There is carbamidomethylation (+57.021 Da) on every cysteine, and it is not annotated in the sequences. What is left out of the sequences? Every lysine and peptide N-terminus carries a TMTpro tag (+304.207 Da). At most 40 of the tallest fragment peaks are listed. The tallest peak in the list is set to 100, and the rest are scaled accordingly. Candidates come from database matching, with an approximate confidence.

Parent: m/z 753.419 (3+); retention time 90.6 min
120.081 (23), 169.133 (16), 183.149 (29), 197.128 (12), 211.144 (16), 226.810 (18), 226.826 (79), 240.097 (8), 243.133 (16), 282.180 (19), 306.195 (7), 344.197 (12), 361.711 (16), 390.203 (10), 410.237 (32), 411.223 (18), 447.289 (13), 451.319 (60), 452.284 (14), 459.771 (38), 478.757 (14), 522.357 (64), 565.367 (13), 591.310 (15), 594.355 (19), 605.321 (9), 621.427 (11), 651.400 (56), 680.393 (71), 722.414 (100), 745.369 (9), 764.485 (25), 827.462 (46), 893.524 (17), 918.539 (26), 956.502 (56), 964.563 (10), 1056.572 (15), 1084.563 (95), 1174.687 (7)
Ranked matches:
1. FLDFEQPIAELEAK | strong
Modifications: only the fixed ones; Formula: C93[13C]14H166N18[15N]4O30; Share of listed intensity explained: 61%; Bonds covered: 12 of 13; Termini: one end was not made by the enzyme
Assigned peaks: 451.319 = y_1, 522.357 = y_2, 651.400 = y_3, 764.485 = y_4, 893.524 = y_5, 964.563 = y_6, 452.284 = b_1, 565.367 = b_2, 680.393 = b_3, 827.462 = b_4, 956.502 = b_5, 1084.563 = b_6, 1056.572 = a_6, 183.149 = internal PI-CO, 211.144 = internal PI, 243.133 = internal EL, 282.180 = internal PIA, 410.237 = internal QPIA, 411.223 = internal PIAE, 120.081 = imm(F)

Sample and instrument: The protease used was trypsin. MS used: Orbitrap Fusion Lumos.